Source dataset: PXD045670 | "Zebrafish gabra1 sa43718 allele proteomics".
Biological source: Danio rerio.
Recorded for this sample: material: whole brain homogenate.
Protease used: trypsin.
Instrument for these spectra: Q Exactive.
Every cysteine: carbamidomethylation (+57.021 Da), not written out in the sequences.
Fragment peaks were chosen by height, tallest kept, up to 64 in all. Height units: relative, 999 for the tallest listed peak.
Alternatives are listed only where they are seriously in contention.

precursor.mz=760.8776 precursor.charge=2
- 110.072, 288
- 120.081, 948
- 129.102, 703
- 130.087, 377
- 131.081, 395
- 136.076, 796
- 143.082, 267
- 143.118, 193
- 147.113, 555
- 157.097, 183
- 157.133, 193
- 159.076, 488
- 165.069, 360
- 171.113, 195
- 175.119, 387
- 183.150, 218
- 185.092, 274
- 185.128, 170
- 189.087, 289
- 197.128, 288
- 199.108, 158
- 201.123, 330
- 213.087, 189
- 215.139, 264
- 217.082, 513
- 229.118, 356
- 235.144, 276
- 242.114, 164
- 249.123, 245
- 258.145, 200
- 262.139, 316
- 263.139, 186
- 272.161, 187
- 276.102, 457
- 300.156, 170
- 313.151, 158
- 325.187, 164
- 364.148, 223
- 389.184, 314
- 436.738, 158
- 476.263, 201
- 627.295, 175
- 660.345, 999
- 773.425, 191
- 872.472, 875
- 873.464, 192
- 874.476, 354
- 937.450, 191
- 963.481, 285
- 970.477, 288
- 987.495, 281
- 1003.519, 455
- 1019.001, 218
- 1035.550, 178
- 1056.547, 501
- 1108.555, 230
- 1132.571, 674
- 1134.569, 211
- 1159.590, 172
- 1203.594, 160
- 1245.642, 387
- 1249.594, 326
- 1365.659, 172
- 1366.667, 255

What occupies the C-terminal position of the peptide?
It is arginine (R).

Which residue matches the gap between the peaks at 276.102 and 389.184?
Observed 113.082, residue mass 113.084, matched to leucine or isoleucine (L/I).

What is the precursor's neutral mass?
By the relation M = (m/z − 1.00728) × 2, M is 1519.741 Da.

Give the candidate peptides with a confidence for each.
M[+15.9949]QLEETLPSPFGR (firm, 99%)

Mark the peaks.
120.08 F immonium
175.12 y1
276.10 b2
325.19 b3-CH4SO
389.18 b3
476.26 y4
660.35 y6
773.43 y7
874.48 y8
1003.52 y9
1132.57 y10
1245.64 y11